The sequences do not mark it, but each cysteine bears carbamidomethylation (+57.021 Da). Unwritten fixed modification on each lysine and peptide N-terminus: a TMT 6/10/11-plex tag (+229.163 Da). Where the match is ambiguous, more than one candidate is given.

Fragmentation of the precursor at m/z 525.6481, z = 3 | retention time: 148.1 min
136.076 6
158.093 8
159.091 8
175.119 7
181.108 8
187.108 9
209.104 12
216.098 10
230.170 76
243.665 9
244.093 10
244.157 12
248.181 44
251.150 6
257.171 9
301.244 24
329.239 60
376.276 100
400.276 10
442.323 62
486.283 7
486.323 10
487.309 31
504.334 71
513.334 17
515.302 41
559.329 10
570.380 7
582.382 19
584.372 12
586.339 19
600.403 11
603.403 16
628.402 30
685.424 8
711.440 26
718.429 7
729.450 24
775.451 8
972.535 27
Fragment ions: 376.276: y(1) | 504.334: y(2) | 603.403: y(3) | 718.429: y(4) | 775.451: y(5) | 329.239: b(1) | 442.323: b(2) | 628.402: b(3) | 729.450: b(4) | 972.535: b(7) | 486.323: y(2)-H2O | 487.309: y(2)-NH3 | 244.157: y(2)-NH3 2+ | 711.440: b(4)-H2O | 301.244: a(1) | 600.403: a(3) | 244.093: int(AGD) | 159.091: immonium W | 230.170: intact tag
Proposed peptide: VIWTAGDVQK (prob. 99%)
PTMs: only the fixed ones | Molecular formula: C67[13C]8H121N15[15N]2O19 | Theoretical neutral mass: 1573.9234 Da | Precursor error: -0.6 ppm | From protein: Geranylgeranyl transferase type-2 subunit alpha (RABGGTA, Q92696) | Position in protein: 320-329 | Precursor neutral mass: 1573.922 Da

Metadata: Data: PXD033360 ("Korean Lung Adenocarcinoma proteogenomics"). This one is from Homo sapiens. The digest was prepared with trypsin. Tandem mass spectra were obtained on Q Exactive by means of HCD fragmentation.